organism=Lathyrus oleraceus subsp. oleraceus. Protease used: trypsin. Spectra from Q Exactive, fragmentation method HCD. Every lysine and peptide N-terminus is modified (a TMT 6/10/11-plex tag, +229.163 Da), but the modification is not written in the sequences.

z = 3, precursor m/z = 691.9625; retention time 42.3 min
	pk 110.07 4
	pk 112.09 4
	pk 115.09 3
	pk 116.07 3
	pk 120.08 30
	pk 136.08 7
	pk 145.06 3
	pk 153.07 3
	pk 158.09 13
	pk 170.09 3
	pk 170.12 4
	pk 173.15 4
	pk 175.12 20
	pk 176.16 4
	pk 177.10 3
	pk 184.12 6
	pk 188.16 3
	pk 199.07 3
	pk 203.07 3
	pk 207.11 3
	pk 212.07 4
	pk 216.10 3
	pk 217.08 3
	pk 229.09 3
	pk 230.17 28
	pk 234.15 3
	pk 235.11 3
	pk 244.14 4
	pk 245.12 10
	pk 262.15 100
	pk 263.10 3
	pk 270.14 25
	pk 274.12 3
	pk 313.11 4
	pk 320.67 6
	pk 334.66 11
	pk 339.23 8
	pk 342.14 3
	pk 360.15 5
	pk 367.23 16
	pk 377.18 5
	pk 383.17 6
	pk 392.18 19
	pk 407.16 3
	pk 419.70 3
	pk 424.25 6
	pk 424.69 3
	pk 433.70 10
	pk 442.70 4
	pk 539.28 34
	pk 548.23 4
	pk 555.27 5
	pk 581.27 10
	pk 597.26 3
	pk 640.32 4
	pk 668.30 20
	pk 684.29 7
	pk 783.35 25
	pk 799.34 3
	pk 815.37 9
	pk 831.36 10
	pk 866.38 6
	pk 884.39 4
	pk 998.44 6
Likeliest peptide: HGDEDTNNM[+15.9949]FSGFDSR, 0.99
Modified residues: oxidation on M9
Elemental formula: C82[13C]4H125N24[15N]O33S
Calculated monoisotopic mass: 2072.8697 Da
Matched intensity: 83%
Organism: Pisum sativum
Observed mass: 2072.866 Da
Residues the ladder does not order: N8-M9, G12-F13
Fragment assignments:
  175.12 y1
  262.15 y2
  377.18 y3
  581.27 y5
  668.30 y6
  815.37 y7
  367.23 b1
  184.12 b1++
  424.25 b2
  539.28 b3
  270.14 b3++
  334.66 b4++
  783.35 b5
  392.18 b5++
  884.39 b6
  442.70 b6++
  998.44 b7
  158.09 y1-NH3
  244.14 y2-H2O
  245.12 y2-NH3
  360.15 y3-NH3
  383.17 b5-H2O++
  866.38 b6-H2O
  433.70 b6-H2O++
  548.23 b8-NH3++
  339.23 a1
  145.06 internal SG
  199.07 internal DT-H2O
  203.07 internal DS
  207.11 internal FS-CO
  216.10 internal TN
  217.08 internal DT
  229.09 internal NN
  235.11 internal FS
  263.10 internal FD
  407.16 internal SGFD
  110.07 imm. H
  112.09 imm. R-NH3
  120.08 imm. F
  230.17 whole tag